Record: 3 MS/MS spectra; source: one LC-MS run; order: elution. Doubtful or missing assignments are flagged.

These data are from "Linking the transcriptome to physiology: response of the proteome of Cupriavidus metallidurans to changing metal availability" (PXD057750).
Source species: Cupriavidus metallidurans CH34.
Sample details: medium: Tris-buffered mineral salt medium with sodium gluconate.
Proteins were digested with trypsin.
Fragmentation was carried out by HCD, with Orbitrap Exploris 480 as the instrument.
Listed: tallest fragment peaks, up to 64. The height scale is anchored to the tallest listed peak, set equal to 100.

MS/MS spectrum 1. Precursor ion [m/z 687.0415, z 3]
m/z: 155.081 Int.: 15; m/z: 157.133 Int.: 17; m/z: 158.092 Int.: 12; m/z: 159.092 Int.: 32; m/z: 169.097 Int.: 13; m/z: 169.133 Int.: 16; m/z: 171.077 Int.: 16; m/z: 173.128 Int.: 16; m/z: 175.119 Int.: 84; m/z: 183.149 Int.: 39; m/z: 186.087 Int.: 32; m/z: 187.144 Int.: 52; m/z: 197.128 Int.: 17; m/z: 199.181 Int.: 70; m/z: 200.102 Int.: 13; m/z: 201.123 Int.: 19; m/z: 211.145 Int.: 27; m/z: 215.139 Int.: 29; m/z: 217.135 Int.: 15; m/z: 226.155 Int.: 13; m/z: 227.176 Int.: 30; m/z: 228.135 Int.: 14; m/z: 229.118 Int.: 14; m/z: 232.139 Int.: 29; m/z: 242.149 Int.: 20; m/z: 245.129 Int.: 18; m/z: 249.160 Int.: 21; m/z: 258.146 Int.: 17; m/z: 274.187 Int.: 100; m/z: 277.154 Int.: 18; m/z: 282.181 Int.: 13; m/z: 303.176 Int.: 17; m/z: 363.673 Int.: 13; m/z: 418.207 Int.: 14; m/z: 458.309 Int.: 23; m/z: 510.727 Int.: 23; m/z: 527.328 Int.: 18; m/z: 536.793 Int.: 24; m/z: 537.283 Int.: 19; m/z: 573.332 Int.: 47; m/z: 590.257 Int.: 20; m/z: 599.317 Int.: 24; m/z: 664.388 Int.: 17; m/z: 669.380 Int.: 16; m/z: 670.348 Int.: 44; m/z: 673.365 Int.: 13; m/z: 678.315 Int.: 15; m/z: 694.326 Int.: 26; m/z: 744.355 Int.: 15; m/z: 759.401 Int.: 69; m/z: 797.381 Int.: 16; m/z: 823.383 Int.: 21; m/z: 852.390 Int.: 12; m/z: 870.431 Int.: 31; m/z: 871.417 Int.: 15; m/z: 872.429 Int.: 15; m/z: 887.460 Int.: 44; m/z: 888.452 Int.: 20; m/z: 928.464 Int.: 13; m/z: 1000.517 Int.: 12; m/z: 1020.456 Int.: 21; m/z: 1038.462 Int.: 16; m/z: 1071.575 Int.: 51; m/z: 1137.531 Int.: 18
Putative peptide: ILPIYEGTTAIQAN(deam)DLIGR (confidence 90%)
Identified fragments:
m/z: 155.081 Int.: 15 [unknown]; m/z: 157.133 Int.: 17 [unknown]; m/z: 158.092 Int.: 12 [y1-17]; m/z: 159.092 Int.: 32 [unknown]; m/z: 169.097 Int.: 13 [unknown]; m/z: 169.133 Int.: 16 [unknown]; m/z: 171.077 Int.: 16 [unknown]; m/z: 173.128 Int.: 16 [unknown]; m/z: 175.119 Int.: 84 [y1]; m/z: 183.149 Int.: 39 [unknown]; m/z: 186.087 Int.: 32 [unknown]; m/z: 187.144 Int.: 52 [unknown]; m/z: 197.128 Int.: 17 [unknown]; m/z: 199.181 Int.: 70 [a2]; m/z: 200.102 Int.: 13 [unknown]; m/z: 201.123 Int.: 19 [unknown]; m/z: 211.145 Int.: 27 [unknown]; m/z: 215.139 Int.: 29 [unknown]; m/z: 217.135 Int.: 15 [unknown]; m/z: 226.155 Int.: 13 [unknown]; m/z: 227.176 Int.: 30 [b2]; m/z: 228.135 Int.: 14 [unknown]; m/z: 229.118 Int.: 14 [unknown]; m/z: 232.139 Int.: 29 [y2]; m/z: 242.149 Int.: 20 [unknown]; m/z: 245.129 Int.: 18 [unknown]; m/z: 249.160 Int.: 21 [unknown]; m/z: 258.146 Int.: 17 [unknown]; m/z: 274.187 Int.: 100 [unknown]; m/z: 277.154 Int.: 18 [unknown]; m/z: 282.181 Int.: 13 [unknown]; m/z: 303.176 Int.: 17 [unknown]; m/z: 363.673 Int.: 13 [unknown]; m/z: 418.207 Int.: 14 [unknown]; m/z: 458.309 Int.: 23 [y4]; m/z: 510.727 Int.: 23 [unknown]; m/z: 527.328 Int.: 18 [unknown]; m/z: 536.793 Int.: 24 [unknown]; m/z: 537.283 Int.: 19 [unknown]; m/z: 573.332 Int.: 47 [y5]; m/z: 590.257 Int.: 20 [unknown]; m/z: 599.317 Int.: 24 [unknown]; m/z: 664.388 Int.: 17 [unknown]; m/z: 669.380 Int.: 16 [unknown]; m/z: 670.348 Int.: 44 [y6-18]; m/z: 673.365 Int.: 13 [unknown]; m/z: 678.315 Int.: 15 [unknown]; m/z: 694.326 Int.: 26 [unknown]; m/z: 744.355 Int.: 15 [unknown]; m/z: 759.401 Int.: 69 [y7]; m/z: 797.381 Int.: 16 [unknown]; m/z: 823.383 Int.: 21 [unknown]; m/z: 852.390 Int.: 12 [unknown]; m/z: 870.431 Int.: 31 [y8-17]; m/z: 871.417 Int.: 15 [unknown]; m/z: 872.429 Int.: 15 [unknown]; m/z: 887.460 Int.: 44 [y8]; m/z: 888.452 Int.: 20 [unknown]; m/z: 928.464 Int.: 13 [unknown]; m/z: 1000.517 Int.: 12 [unknown]; m/z: 1020.456 Int.: 21 [unknown]; m/z: 1038.462 Int.: 16 [unknown]; m/z: 1071.575 Int.: 51 [y10]; m/z: 1137.531 Int.: 18 [unknown]

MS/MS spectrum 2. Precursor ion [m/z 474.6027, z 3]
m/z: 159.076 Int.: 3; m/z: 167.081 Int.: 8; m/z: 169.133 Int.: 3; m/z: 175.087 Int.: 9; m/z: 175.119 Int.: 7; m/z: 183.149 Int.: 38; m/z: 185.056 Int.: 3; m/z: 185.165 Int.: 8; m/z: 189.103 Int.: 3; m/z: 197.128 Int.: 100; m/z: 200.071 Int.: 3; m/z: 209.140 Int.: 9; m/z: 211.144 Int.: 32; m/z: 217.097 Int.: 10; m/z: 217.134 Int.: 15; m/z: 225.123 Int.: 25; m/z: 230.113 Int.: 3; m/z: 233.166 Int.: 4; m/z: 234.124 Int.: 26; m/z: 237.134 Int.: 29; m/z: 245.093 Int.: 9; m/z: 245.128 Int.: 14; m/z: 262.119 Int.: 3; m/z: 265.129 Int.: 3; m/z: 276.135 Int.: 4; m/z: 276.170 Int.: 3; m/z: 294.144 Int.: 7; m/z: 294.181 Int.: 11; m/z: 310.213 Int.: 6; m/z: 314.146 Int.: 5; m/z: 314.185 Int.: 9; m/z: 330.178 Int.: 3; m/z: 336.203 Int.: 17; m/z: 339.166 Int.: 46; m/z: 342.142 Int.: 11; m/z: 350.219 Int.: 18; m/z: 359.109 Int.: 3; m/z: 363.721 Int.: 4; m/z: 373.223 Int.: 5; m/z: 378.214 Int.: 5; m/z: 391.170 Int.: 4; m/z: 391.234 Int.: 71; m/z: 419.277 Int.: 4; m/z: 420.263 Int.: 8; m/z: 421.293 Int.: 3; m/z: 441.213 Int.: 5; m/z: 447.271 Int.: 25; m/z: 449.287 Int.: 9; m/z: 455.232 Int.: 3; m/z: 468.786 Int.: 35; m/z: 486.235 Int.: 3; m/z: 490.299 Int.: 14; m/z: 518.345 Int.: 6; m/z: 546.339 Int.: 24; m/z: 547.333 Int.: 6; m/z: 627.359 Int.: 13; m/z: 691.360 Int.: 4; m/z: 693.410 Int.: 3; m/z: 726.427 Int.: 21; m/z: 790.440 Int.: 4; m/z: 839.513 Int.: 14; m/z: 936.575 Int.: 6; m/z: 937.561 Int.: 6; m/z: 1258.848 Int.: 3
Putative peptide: (pyro)-ELNFPLVHVPFK (confidence 75%)
Identified fragments:
m/z: 159.076 Int.: 3 [unknown]; m/z: 167.081 Int.: 8 [unknown]; m/z: 169.133 Int.: 3 [unknown]; m/z: 175.087 Int.: 9 [unknown]; m/z: 175.119 Int.: 7 [unknown]; m/z: 183.149 Int.: 38 [PL-28 internal]; m/z: 185.056 Int.: 3 [unknown]; m/z: 185.165 Int.: 8 [unknown]; m/z: 189.103 Int.: 3 [unknown]; m/z: 197.128 Int.: 100 [a2]; m/z: 200.071 Int.: 3 [unknown]; m/z: 209.140 Int.: 9 [VH-28 internal]; m/z: 211.144 Int.: 32 [PL internal]; m/z: 217.097 Int.: 10 [unknown]; m/z: 217.134 Int.: 15 [FP-28 internal]; m/z: 225.123 Int.: 25 [b2]; m/z: 230.113 Int.: 3 [unknown]; m/z: 233.166 Int.: 4 [unknown]; m/z: 234.124 Int.: 26 [NF-28 internal]; m/z: 237.134 Int.: 29 [VH internal]; m/z: 245.093 Int.: 9 [unknown]; m/z: 245.128 Int.: 14 [FP internal]; m/z: 262.119 Int.: 3 [NF internal]; m/z: 265.129 Int.: 3 [unknown]; m/z: 276.135 Int.: 4 [unknown]; m/z: 276.170 Int.: 3 [y2-18]; m/z: 294.144 Int.: 7 [unknown]; m/z: 294.181 Int.: 11 [y2]; m/z: 310.213 Int.: 6 [PLV internal]; m/z: 314.146 Int.: 5 [unknown]; m/z: 314.185 Int.: 9 [y5^2]; m/z: 330.178 Int.: 3 [unknown]; m/z: 336.203 Int.: 17 [VHV internal]; m/z: 339.166 Int.: 46 [b3]; m/z: 342.142 Int.: 11 [unknown]; m/z: 350.219 Int.: 18 [LVH internal]; m/z: 359.109 Int.: 3 [unknown]; m/z: 363.721 Int.: 4 [y6^2]; m/z: 373.223 Int.: 5 [y3-18]; m/z: 378.214 Int.: 5 [unknown]; m/z: 391.170 Int.: 4 [unknown]; m/z: 391.234 Int.: 71 [y3]; m/z: 419.277 Int.: 4 [unknown]; m/z: 420.263 Int.: 8 [y7^2]; m/z: 421.293 Int.: 3 [unknown]; m/z: 441.213 Int.: 5 [unknown]; m/z: 447.271 Int.: 25 [PLVH internal]; m/z: 449.287 Int.: 9 [LVHV internal]; m/z: 455.232 Int.: 3 [unknown]; m/z: 468.786 Int.: 35 [y8^2]; m/z: 486.235 Int.: 3 [b4]; m/z: 490.299 Int.: 14 [y4]; m/z: 518.345 Int.: 6 [unknown]; m/z: 546.339 Int.: 24 [PLVHV internal]; m/z: 547.333 Int.: 6 [unknown]; m/z: 627.359 Int.: 13 [y5]; m/z: 691.360 Int.: 4 [unknown]; m/z: 693.410 Int.: 3 [unknown]; m/z: 726.427 Int.: 21 [y6]; m/z: 790.440 Int.: 4 [unknown]; m/z: 839.513 Int.: 14 [y7]; m/z: 936.575 Int.: 6 [y8]; m/z: 937.561 Int.: 6 [unknown]; m/z: 1258.848 Int.: 3 [unknown]

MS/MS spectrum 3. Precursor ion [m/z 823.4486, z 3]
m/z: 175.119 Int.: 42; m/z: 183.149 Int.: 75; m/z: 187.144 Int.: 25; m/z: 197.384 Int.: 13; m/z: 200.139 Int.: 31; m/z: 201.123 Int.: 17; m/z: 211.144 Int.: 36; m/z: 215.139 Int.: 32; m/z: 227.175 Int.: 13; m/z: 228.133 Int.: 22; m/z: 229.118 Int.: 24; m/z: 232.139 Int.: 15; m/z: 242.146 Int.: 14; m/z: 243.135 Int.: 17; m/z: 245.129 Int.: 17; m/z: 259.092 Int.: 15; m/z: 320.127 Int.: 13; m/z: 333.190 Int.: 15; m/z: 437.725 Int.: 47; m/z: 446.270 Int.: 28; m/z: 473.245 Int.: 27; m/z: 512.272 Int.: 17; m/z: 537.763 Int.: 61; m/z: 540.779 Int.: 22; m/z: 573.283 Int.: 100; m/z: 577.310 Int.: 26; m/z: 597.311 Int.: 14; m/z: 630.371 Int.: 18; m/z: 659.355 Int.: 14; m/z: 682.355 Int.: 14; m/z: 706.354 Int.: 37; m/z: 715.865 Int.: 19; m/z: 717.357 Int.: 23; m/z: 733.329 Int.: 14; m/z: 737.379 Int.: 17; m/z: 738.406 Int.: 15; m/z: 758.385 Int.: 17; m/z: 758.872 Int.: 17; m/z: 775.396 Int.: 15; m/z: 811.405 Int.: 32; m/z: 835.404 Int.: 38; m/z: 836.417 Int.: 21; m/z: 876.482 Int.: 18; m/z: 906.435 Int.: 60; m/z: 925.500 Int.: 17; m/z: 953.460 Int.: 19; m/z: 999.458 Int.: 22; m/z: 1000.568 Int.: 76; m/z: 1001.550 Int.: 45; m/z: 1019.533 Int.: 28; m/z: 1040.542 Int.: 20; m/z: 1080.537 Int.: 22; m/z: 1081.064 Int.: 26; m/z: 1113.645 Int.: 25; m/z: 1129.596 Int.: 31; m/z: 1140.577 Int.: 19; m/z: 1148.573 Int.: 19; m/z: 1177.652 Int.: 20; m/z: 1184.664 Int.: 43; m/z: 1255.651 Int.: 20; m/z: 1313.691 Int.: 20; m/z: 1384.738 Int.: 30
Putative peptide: PLPPQSVIDHAEAIGAELWLVGR (confidence 90%)
Identified fragments:
m/z: 175.119 Int.: 42 [y1]; m/z: 183.149 Int.: 75 [a2]; m/z: 187.144 Int.: 25 [unknown]; m/z: 197.384 Int.: 13 [unknown]; m/z: 200.139 Int.: 31 [unknown]; m/z: 201.123 Int.: 17 [unknown]; m/z: 211.144 Int.: 36 [b2]; m/z: 215.139 Int.: 32 [unknown]; m/z: 227.175 Int.: 13 [unknown]; m/z: 228.133 Int.: 22 [unknown]; m/z: 229.118 Int.: 24 [unknown]; m/z: 232.139 Int.: 15 [y2]; m/z: 242.146 Int.: 14 [unknown]; m/z: 243.135 Int.: 17 [unknown]; m/z: 245.129 Int.: 17 [unknown]; m/z: 259.092 Int.: 15 [unknown]; m/z: 320.127 Int.: 13 [unknown]; m/z: 333.190 Int.: 15 [unknown]; m/z: 437.725 Int.: 47 [unknown]; m/z: 446.270 Int.: 28 [unknown]; m/z: 473.245 Int.: 27 [unknown]; m/z: 512.272 Int.: 17 [unknown]; m/z: 537.763 Int.: 61 [unknown]; m/z: 540.779 Int.: 22 [unknown]; m/z: 573.283 Int.: 100 [unknown]; m/z: 577.310 Int.: 26 [unknown]; m/z: 597.311 Int.: 14 [unknown]; m/z: 630.371 Int.: 18 [y5]; m/z: 659.355 Int.: 14 [unknown]; m/z: 682.355 Int.: 14 [unknown]; m/z: 706.354 Int.: 37 [unknown]; m/z: 715.865 Int.: 19 [unknown]; m/z: 717.357 Int.: 23 [unknown]; m/z: 733.329 Int.: 14 [unknown]; m/z: 737.379 Int.: 17 [unknown]; m/z: 738.406 Int.: 15 [unknown]; m/z: 758.385 Int.: 17 [unknown]; m/z: 758.872 Int.: 17 [unknown]; m/z: 775.396 Int.: 15 [unknown]; m/z: 811.405 Int.: 32 [unknown]; m/z: 835.404 Int.: 38 [unknown]; m/z: 836.417 Int.: 21 [unknown]; m/z: 876.482 Int.: 18 [unknown]; m/z: 906.435 Int.: 60 [unknown]; m/z: 925.500 Int.: 17 [unknown]; m/z: 953.460 Int.: 19 [unknown]; m/z: 999.458 Int.: 22 [unknown]; m/z: 1000.568 Int.: 76 [y9]; m/z: 1001.550 Int.: 45 [unknown]; m/z: 1019.533 Int.: 28 [unknown]; m/z: 1040.542 Int.: 20 [unknown]; m/z: 1080.537 Int.: 22 [unknown]; m/z: 1081.064 Int.: 26 [y20^2]; m/z: 1113.645 Int.: 25 [y10]; m/z: 1129.596 Int.: 31 [y21^2]; m/z: 1140.577 Int.: 19 [unknown]; m/z: 1148.573 Int.: 19 [unknown]; m/z: 1177.652 Int.: 20 [y22-17^2]; m/z: 1184.664 Int.: 43 [y11]; m/z: 1255.651 Int.: 20 [unknown]; m/z: 1313.691 Int.: 20 [unknown]; m/z: 1384.738 Int.: 30 [y13]